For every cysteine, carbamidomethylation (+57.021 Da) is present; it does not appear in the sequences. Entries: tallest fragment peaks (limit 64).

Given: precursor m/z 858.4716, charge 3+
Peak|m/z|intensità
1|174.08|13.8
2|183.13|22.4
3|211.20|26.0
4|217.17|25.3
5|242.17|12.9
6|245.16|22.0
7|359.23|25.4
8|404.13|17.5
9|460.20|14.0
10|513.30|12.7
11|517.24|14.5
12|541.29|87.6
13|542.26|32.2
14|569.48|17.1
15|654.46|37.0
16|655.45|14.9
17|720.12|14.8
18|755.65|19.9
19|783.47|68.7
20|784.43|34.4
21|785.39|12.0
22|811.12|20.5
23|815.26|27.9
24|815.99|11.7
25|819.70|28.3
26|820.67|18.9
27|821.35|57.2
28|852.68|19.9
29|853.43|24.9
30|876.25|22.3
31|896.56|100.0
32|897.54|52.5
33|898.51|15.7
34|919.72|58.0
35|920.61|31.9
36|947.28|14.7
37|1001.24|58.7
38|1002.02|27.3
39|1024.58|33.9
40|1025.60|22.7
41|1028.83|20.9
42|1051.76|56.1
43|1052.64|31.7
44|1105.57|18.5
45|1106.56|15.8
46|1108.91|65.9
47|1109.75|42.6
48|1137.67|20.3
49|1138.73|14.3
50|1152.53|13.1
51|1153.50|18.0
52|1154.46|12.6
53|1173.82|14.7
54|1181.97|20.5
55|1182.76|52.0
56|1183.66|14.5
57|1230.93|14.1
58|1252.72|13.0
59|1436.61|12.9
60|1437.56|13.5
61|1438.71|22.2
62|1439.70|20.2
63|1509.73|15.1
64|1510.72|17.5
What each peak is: a_2 = 183.13, b_2 = 211.20, y_5 = 541.29, y_5 isotope = 542.26, y_10^2+ = 569.48, y_6 = 654.46, y_6 isotope = 655.45, y_13^2+ = 720.12, y_14^2+ = 755.65, y_7 = 783.47, y_7 isotope = 784.43, y_15^2+ = 819.70, precursor-H2O^3+ = 852.68, y_16^2+ = 876.25, y_8 = 896.56, y_8 isotope = 897.54, y_17^2+ = 919.72, y_18^2+ = 1001.24, y_9 = 1024.58, y_9 isotope = 1025.60, y_19^2+ = 1051.76, y_20^2+ = 1108.91, y_10 = 1137.67, y_10 isotope = 1138.73, y_21^2+ = 1181.97, y_22^2+ = 1230.93, y_11 = 1252.72, b_13 = 1436.61, b_13 isotope = 1437.56, y_13 = 1438.71, y_13 isotope = 1439.70, y_14 = 1509.73, y_14 isotope = 1510.72
Shortlist:
1) LPFNTYSIQAGEDLKIEIPVIGR: very high
Theoretical neutral mass: 2572.3901 Da; Precursor error: +1.1 ppm; Matched intensity: 61%; Bonds covered: 17 of 22; Order not fixed by the main ion series: G11-E12, P19-R23

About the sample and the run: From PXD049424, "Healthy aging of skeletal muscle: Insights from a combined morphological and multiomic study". Sample organism: Homo sapiens. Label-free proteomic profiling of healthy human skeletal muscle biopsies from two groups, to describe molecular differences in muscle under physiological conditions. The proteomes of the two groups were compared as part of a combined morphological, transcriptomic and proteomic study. Conditions of this sample: material: skeletal muscle biopsy; clinical group: healthy (no neuromuscular disorder); extract: whole tissue protein lysate, tryptic digest. Enzymatic digestion was performed using trypsin. Instrument: Orbitrap Fusion Lumos, HCD. Expect fragment mass errors of up to 0.5 m/z.